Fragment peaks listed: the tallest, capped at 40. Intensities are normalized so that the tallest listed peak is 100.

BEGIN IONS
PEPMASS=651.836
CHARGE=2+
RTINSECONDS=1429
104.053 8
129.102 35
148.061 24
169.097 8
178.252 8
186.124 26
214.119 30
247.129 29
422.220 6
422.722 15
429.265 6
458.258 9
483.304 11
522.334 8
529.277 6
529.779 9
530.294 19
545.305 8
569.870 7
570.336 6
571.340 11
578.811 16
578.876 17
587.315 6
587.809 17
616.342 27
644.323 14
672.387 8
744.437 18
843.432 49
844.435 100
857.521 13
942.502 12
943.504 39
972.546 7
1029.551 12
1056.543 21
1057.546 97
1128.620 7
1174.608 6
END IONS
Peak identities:
| m/z | ion |
|---|---|
| 148.061 | y1 |
| 247.129 | y2 |
| 483.304 | b4 |
| 570.336 | b5 |
| 843.432 | b8 |
| 422.220 | b8++ |
| 942.502 | b9 |
| 1056.543 | b10 |
Best hit: LRNVSTGDVNVE
Assignment confidence: 99%
Also possible: none
Mods: none; Formula: C53H91N17O21; Calculated mass: 1301.6575 Da; Share of listed intensity explained: 20%; Bond coverage: 6 of 11; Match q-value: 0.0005; Species: Homo sapiens; Precursor neutral mass: 1301.657 Da; Residues the ladder does not order: L1-V4, T6-D8

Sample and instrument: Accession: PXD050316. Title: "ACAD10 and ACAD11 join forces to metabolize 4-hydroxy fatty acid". Sample: Homo sapiens. Sample details: material: cell lysate affinity pull-down; extract: anti-HA pull-down. The enzyme used for digestion was Glu-C. Instrument = Orbitrap Fusion Lumos; fragmentation = HCD.